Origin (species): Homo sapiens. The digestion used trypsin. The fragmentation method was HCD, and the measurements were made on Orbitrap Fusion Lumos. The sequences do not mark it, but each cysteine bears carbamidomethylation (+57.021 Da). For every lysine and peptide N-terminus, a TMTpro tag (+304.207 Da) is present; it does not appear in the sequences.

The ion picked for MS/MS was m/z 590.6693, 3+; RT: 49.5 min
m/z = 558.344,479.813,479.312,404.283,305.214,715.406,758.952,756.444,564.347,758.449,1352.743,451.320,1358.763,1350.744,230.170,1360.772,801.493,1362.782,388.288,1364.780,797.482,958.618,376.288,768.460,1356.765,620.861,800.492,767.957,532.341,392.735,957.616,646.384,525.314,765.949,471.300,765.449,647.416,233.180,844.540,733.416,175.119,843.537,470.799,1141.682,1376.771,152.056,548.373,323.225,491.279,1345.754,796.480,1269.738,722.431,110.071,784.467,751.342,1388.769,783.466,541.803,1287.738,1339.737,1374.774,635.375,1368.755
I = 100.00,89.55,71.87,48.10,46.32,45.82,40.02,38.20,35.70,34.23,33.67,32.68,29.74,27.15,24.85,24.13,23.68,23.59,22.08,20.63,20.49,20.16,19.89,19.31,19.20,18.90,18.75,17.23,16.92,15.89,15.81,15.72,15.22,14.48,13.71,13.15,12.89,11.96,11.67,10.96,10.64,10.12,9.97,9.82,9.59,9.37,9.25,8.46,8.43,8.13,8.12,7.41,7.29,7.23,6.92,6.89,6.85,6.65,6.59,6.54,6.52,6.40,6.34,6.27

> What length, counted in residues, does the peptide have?
A total of 10 residues.

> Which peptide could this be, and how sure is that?
VQNS[+79.9663]PPVGRK
Confidence: very high, 99%

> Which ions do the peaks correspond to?
mz,ion
305.214,whole tag
376.288,a1
404.283,b1
451.320,y1
470.799,y6-NH3 2+
479.312,y6 2+
532.341,b2
646.384,b3
647.416,y3-NH3
715.406,b4-H3PO4
843.537,y5-NH3
957.616,y6

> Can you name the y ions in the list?
y1 and y6.

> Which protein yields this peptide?
Transforming acidic coiled-coil-containing protein 2 (TACC2, O95359), residues 2223 to 2232.